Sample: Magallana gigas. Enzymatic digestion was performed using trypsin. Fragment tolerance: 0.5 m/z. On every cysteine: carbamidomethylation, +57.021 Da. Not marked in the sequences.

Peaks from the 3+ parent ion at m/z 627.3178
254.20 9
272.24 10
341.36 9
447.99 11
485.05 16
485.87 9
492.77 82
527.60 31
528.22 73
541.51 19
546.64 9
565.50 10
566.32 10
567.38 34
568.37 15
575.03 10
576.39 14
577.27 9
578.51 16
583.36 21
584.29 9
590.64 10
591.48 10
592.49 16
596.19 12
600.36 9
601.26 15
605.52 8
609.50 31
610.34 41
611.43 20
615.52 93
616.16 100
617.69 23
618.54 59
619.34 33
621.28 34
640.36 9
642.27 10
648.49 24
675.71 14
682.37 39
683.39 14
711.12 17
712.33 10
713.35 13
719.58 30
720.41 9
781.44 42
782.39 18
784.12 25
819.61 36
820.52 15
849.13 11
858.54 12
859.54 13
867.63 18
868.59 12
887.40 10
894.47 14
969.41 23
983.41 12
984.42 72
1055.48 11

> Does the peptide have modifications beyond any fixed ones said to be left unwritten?
Modifications to report: none.

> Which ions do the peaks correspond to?
567.38 is y4, 682.37 is y5 +D, 781.44 is y6 +V, 894.47 is y7 +L, 447.99 is y7²⁺, 576.39 is y9²⁺ +QE, 640.36 is y10²⁺ +K, 719.58 is y12²⁺ +SA, 784.12 is y13²⁺ +E, 819.61 is y14²⁺ +A, 601.26 is b6, 583.36 is b6-H2O, 867.63 is b15²⁺ or y15-H2O²⁺, 621.28 is prec-H2O³⁺, 568.37 is y4+i, 584.29 is b6-H2O+i, 683.39 is y5+i, 782.39 is y6+i

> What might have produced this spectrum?
QNAESAKQELVDYKEK
Confidence: secure

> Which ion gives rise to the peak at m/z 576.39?
That peak, m/z 576.39, is y9²⁺: the last 9 residues (QELVDYKEK), charge 2+.